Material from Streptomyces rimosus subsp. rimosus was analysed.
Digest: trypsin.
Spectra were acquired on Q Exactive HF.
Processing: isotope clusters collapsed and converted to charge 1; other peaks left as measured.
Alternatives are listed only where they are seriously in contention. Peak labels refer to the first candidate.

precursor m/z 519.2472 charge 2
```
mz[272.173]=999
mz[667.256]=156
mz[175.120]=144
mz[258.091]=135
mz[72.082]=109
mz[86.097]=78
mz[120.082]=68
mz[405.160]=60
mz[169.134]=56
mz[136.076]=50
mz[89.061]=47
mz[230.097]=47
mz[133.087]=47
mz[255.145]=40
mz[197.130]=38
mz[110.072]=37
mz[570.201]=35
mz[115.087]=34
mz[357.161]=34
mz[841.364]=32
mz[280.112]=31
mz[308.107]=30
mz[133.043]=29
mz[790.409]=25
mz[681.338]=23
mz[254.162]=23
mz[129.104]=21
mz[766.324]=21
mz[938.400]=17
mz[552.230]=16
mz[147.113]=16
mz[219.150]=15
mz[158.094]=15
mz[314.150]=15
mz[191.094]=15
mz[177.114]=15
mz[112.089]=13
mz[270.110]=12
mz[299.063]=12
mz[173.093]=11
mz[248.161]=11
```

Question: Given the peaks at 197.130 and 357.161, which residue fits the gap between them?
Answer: The spacing comes out at 160.031. That corresponds to cysteine (C) with carbamidomethylation, residue mass 160.031.

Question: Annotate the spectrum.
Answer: 175.120: y1; 272.173: y2; 681.338: y5; 841.364: y6; 197.130: b2; 357.161: b3; 766.324: b6; 158.094: y1-NH3; 254.162: y2-H2O; 255.145: y2-NH3; 169.134: a2; 230.097: internal PC[Carbamidomethyl]-CO; 258.091: internal PC[Carbamidomethyl]; 280.112: internal C[Carbamidomethyl]F-CO; 308.107: internal C[Carbamidomethyl]F; 405.160: internal PC[Carbamidomethyl]F; 552.230: internal PC[Carbamidomethyl]FF; 570.201: internal C[Carbamidomethyl]FFD; 667.256: internal PC[Carbamidomethyl]FFD; 72.082: imm. V; 112.089: imm. R-NH3; 120.082: imm. F; 133.043: imm. C(cam)

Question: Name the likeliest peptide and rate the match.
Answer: VPC[Carbamidomethyl]FFDPR
ID confidence: 99%
Competing matches: n/a